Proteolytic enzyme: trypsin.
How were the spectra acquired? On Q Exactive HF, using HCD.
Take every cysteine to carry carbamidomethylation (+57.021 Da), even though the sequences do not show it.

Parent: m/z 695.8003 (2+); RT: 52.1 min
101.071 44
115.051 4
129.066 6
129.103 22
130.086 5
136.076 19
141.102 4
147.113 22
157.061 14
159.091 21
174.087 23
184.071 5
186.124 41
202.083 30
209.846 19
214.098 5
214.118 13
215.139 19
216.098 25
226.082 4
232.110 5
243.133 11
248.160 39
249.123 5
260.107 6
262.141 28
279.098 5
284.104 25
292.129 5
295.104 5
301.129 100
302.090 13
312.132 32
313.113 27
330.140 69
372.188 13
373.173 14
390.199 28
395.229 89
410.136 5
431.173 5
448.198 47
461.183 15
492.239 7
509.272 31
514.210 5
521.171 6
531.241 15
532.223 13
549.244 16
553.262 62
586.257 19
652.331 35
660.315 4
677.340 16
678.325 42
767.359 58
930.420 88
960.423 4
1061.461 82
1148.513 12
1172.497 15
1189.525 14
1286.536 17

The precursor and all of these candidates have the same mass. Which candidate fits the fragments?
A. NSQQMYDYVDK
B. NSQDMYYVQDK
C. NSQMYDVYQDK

C, i.e. NSQMYDVYQDK.

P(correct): 0.99
Fragment assignments:
101.071  imm(Q)
129.103  y1-H2O
130.086  y1-NH3
136.076  imm(Y)
147.113  y1
174.087  a2
184.071  b2-H2O
202.083  b2
216.098  internal SQ
232.110  internal QM-CO
260.107  internal QM
262.141  y2
279.098  internal YD
292.129  internal YQ
312.132  b3-H2O
313.113  b3-NH3
330.140  b3
372.188  y3-H2O
373.173  y3-NH3
390.199  y3
410.136  internal MYD
461.183  b4
531.241  y8^2
553.262  y4
586.257  y9-H2O^2
652.331  y5
767.359  y6
930.420  y7
1061.461  y8
1172.497  y9-NH3
1189.525  y9